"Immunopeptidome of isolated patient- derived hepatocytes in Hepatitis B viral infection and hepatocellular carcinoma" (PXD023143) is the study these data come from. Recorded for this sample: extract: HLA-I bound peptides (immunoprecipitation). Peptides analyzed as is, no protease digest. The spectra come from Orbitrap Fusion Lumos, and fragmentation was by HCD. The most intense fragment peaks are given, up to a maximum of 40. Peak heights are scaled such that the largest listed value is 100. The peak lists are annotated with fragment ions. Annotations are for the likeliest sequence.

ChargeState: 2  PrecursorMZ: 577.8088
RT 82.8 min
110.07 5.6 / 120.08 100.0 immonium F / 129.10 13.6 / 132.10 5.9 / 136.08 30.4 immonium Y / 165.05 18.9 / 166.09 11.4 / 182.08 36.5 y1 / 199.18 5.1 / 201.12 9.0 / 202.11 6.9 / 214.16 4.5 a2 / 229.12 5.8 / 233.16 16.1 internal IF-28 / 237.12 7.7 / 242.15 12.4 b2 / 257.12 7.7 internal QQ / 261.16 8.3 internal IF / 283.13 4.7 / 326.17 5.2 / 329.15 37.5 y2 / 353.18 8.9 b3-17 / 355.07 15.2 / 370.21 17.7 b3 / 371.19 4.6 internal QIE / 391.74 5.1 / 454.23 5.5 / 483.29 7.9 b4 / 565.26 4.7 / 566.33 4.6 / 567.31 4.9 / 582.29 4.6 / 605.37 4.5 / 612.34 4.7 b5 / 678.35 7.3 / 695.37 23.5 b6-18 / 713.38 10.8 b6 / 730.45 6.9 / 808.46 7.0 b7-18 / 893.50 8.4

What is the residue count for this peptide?
9 residues in total.

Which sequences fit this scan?
IQQIETIFY
Probability: 99%
Competing matches: -